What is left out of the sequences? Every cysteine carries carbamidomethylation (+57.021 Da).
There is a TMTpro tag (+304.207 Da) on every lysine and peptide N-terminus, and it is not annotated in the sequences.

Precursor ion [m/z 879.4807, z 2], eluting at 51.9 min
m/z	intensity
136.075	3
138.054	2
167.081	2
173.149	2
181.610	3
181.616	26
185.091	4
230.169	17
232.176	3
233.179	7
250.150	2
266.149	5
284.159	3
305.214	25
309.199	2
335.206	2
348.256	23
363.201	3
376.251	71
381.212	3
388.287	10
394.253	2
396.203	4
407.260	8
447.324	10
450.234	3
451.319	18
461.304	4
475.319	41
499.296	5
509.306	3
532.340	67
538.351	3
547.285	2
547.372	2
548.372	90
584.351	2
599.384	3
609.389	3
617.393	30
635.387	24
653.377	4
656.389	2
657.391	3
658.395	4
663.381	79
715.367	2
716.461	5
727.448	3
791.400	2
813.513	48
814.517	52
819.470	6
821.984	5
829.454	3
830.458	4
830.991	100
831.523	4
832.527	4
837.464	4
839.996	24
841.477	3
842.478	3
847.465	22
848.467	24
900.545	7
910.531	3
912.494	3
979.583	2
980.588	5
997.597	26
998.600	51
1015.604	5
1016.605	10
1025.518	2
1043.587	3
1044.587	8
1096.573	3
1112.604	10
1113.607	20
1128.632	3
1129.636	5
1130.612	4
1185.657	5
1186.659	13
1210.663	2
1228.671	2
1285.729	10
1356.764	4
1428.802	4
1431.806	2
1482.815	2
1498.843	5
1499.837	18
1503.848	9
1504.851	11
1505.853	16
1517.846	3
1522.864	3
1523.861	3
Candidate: AVGMPSPVS(+79.97)PK (confident)
PTMs: phosphorylation on S9
Calculated mass: 1756.9444 Da
Mass error: +1.4 ppm
Explained intensity: 54%
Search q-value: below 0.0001
Protein: AF4/FMR2 family member 4 (AFF4, Q9UHB7)
Taxon: Homo sapiens
Measured neutral mass: 1756.947 Da
Residues whose order the peaks leave open: P5-S6, P7-V8
Ions assigned: 167.08 internal PS-H2O | 185.09 internal PS | 266.15 internal SPV-H2O | 284.16 internal SPV | 305.21 tag ion | 348.26 a1 | 376.25 b1 | 381.21 internal PSPV | 407.26 y5-H3PO4++ | 447.32 a2 | 451.32 y1 | 475.32 b2 | 532.34 b3 | 548.37 y2 | 617.39 y3-H3PO4 | 635.39 a4 | 663.38 b4 | 715.37 y3 | 716.46 y4-H3PO4 | 813.51 y5-H3PO4 | 819.47 a6 | 829.45 b6-H2O | 847.47 b6 | 848.47 b6 isotope | 900.55 y6-H3PO4 | 997.60 y7-H3PO4 | 1043.59 b8 | 1112.60 b9-H3PO4 | 1128.63 y8-H3PO4 | 1185.66 y9-H3PO4

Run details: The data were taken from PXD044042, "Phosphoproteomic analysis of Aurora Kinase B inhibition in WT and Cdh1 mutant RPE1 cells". The sample comes from Homo sapiens. Recorded for this sample: strain: RPE1; material: cells; tmt mix: wild type and Cdh1 mutant, barasertib and untreated. Proteins were proteolysed with trypsin. Data were collected with HCD fragmentation on Orbitrap Eclipse.